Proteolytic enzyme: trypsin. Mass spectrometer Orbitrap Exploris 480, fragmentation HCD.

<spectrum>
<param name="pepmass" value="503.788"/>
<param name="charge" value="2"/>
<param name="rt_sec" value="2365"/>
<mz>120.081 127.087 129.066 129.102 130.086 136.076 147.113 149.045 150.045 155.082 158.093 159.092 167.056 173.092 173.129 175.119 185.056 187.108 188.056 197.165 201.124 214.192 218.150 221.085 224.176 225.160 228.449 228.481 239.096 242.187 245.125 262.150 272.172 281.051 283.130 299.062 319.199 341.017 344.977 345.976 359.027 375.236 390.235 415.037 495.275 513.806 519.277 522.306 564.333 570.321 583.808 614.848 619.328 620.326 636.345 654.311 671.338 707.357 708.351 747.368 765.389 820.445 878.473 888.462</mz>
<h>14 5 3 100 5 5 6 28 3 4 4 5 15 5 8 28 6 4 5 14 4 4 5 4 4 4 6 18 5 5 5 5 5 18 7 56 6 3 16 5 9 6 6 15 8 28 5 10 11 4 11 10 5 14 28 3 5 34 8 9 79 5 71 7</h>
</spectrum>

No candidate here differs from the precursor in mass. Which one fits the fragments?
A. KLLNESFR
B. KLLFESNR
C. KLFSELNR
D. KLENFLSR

Chosen: D (KLENFLSR).

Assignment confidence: 99%
What each peak is: 120.081 is immonium F | 158.093 is y1-NH3 | 175.119 is y1 | 214.192 is a2 | 224.176 is b2-H2O | 225.160 is b2-NH3 | 242.187 is b2 | 245.125 is y2-NH3 | 262.150 is y2 | 375.236 is y3 | 495.275 is precursor-NH3++ | 522.306 is y4 | 636.345 is y5 | 765.389 is y6 | 878.473 is y7